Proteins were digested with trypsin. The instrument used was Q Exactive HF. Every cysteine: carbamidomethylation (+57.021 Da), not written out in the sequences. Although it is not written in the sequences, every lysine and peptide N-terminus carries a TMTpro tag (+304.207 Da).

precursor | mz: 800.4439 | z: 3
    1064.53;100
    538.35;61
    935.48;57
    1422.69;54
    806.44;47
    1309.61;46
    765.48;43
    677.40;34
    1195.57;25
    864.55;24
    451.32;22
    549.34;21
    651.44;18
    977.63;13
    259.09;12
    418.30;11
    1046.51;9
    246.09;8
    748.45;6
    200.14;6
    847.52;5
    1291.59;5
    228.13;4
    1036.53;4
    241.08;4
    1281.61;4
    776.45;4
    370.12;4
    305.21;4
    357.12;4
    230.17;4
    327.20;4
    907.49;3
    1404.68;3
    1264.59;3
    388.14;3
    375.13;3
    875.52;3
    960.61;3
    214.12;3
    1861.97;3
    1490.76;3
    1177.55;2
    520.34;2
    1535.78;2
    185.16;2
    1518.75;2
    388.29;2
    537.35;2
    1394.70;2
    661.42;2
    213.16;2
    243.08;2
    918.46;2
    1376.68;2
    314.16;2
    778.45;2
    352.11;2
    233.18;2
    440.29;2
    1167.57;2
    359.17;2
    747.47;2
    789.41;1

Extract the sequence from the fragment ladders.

Neutral precursor mass: 2398.310 Da, from m/z 800.4439 at charge 3+.

y ladder (C-terminus first), start = water + proton (19.018):
y1 451.32: +432.30 = K(+304.21)
y2 538.35: +87.03 = S
y3 651.44: +113.09 = L/I
y4 765.48: +114.04 = N
y5 864.55: +99.07 = V
y6 977.63: +113.08 = L/I
MH+ exceeds the last y ion by 1421.69, corresponding to a gap, left open

The b-ion series, read from the N-terminus, with a start of 1.007 (one proton):
b1 418.30: +417.29 = L/I with the terminal +304.21
b2 549.34: +131.04 = M
b3 677.40: +128.06 = Q
b4 806.44: +129.04 = E
b5 935.48: +129.04 = E
b6 1064.53: +129.05 = E
b7 1195.57: +131.04 = M
b8 1309.61: +114.04 = N
b9 1422.69: +113.08 = L/I
b10 1535.78: +113.09 = L/I
b ion 1861.97: +326.19 = a gap, left open
Last b ion to MH+ minus water: 519.34 = maybe K(+304.21) + S; order not shown

Peptide matched to the spectrum: LMQEEEMNILVNLSK, computed mass 2398.310 Da. The steps do not tell L from I, so the letters chosen there are not shown by the ladders.

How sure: firm
Interpreted peaks: 185.16: internal-LV-CO; 200.14: internal-NI-CO; 213.16: internal-LV; 214.12: internal-VN; 228.13: internal-NI; 241.08: internal-EE-H2O; 246.09: internal-MN; 259.09: internal-EE; 305.21: tag ion; 327.20: internal-LVN; 357.12: internal-EMN-H2O; 359.17: internal-MNI; 370.12: internal-EEE-H2O; 375.13: internal-EMN; 388.14: internal-EEE; 418.30: b1; 440.29: internal-NILV; 451.32: y1; 520.34: y2-H2O; 537.35: y7-NH3++; 538.35: y2; 549.34: b2; 651.44: y3; 677.40: b3; 747.47: y4-H2O; 748.45: y4-NH3; 765.48: y4; 778.45: a4; 789.41: b4-NH3; 806.44: b4; 847.52: y5-NH3; 864.55: y5; 907.49: a5; 918.46: b5-NH3; 935.48: b5; 960.61: y6-NH3; 977.63: y6; 1036.53: a6; 1046.51: b6-H2O; 1064.53: b6; 1167.57: a7; 1177.55: b7-H2O; 1195.57: b7; 1281.61: a8; 1291.59: b8-H2O; 1309.61: b8; 1394.70: a9; 1404.68: b9-H2O; 1422.69: b9; 1518.75: b10-NH3; 1535.78: b10; 1861.97: b13